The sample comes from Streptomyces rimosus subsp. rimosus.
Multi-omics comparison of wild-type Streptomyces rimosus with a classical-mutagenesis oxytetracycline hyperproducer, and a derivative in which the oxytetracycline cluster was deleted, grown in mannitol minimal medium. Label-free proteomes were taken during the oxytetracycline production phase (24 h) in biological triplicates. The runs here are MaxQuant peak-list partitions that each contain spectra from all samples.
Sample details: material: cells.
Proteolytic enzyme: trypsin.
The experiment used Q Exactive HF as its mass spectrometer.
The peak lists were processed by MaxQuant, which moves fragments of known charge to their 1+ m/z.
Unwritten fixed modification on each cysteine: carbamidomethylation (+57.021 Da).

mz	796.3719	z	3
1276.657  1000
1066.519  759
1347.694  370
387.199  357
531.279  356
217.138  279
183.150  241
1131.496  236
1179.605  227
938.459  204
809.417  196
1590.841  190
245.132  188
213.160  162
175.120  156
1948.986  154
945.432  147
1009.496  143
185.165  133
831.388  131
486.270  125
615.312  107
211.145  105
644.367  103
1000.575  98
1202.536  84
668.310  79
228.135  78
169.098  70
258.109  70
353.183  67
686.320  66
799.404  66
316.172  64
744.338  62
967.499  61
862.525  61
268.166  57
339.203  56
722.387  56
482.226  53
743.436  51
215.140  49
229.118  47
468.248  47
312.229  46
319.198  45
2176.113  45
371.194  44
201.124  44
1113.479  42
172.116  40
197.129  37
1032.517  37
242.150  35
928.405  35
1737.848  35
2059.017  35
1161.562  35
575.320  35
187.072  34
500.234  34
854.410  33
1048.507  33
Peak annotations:
175.120 → y1+ +R
387.199 → y3+ +PD
486.270 → y4+ +V
615.312 → y5+ +E
831.388 → y7+ +SE
945.432 → y8+ +N
1131.496 → y10+ +GE
1202.536 → y11+ +A
371.194 → b3+ +ELQ
500.234 → b4+ +E
686.320 → b5+ +W
799.404 → b6+ +L
928.405 → y8-NH3+
1113.479 → y10-H2O+
353.183 → b3-H2O+
482.226 → b4-H2O+
668.310 → b5-H2O+
967.499 → b8-H2O+
215.140 → a2+
258.109 → int AGE
Interpretation: ELQEWLSVEAAGENSEEVPDR [0.99]
Modified residues: none | Elemental formula: C101H155N27O40 | Mass error: +0.6 ppm | Share of listed intensity explained: 25% | Bonds covered: 12 of 20 | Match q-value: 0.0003 | Taxon: Streptomyces rimosus | Order taken from the database: E1-Q3, S7-A10, G12-E13, S15-E16, P19-D20